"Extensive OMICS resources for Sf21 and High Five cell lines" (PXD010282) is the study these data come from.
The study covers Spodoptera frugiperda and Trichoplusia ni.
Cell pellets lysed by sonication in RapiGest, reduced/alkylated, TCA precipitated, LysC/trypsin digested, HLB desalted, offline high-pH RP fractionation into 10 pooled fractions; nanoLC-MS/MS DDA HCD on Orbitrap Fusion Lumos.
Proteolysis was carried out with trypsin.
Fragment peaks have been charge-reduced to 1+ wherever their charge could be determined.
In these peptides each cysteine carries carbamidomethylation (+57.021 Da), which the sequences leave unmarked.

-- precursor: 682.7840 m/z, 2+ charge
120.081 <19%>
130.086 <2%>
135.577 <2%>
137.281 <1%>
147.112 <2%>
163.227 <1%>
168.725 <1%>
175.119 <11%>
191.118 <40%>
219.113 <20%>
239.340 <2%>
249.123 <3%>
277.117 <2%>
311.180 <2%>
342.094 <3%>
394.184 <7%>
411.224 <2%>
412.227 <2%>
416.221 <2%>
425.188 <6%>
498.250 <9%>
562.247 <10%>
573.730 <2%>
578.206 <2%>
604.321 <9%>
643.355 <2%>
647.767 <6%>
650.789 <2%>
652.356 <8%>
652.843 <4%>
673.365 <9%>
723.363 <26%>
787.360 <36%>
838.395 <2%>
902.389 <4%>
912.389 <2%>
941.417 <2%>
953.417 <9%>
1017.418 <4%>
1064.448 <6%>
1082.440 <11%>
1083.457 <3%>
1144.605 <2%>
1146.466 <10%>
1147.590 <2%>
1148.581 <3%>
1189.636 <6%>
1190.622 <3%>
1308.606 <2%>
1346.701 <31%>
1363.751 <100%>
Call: AFEDDPQHMM(+15.99)K
ID confidence: 0.55
Lower-ranked matches: AFEDDPQHM(+15.99)MK (0.40)
Too few site-determining ions to place the modification firmly.
Source protein: Dipeptidyl peptidase 3 (LOC113495042, A0A7E5VMK3); Residues: 179-189; Organism: Trichoplusia ni
Ions assigned under the best match: 120.081 (Imm-F), 130.086 (y1-NH3), 147.112 (y1), 191.118 (a2), 219.113 (b2), 277.117 (y2-NH3), 394.184 (y6(2+)), 425.188 (y3), 498.250 (y4-CH4SO), 562.247 (y4), 573.730 (y9(2+)), 578.206 (b5), 650.789 (parent-CH4SO(2+)), 723.363 (y6-CH4SO), 787.360 (y6), 902.389 (y7), 953.417 (y8-CH4SO), 1017.418 (y8), 1146.466 (y9)